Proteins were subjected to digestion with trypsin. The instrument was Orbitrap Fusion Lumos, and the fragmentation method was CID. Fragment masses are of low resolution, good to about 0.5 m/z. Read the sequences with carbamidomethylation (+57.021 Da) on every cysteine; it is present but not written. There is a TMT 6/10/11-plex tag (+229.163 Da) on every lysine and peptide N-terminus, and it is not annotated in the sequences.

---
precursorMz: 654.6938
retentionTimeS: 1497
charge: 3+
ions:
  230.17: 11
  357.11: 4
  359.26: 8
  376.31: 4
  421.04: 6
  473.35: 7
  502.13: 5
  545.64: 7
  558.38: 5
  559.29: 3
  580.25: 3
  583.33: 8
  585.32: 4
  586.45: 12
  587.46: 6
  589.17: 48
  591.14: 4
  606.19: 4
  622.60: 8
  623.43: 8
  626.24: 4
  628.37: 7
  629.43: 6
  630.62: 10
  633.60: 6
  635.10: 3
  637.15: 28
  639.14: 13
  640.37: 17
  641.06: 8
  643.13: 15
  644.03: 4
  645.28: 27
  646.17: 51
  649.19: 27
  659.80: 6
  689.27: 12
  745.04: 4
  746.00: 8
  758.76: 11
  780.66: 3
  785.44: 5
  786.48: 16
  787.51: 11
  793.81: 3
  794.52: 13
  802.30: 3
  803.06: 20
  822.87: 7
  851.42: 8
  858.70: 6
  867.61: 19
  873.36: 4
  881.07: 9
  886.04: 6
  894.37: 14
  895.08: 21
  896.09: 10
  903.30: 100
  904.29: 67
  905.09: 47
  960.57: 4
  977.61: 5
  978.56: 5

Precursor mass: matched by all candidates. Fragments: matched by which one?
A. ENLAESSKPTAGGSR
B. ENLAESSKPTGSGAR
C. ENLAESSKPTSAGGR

Best fit: A
Matched b and y ions stand at 20 for A, 17 for B and 16 for C.

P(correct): 99%
Identified fragments:
y4: 376.31
y7: 645.28
y8^2: 502.13
y9^2: 545.64
y10^2: 589.17
y12^2: 689.27
b2: 473.35
b3: 586.45
b5: 786.48
b6: 873.36
b7: 960.57
b10^2: 758.76
b14^2: 894.37
b4-NH3: 640.37
a3: 558.38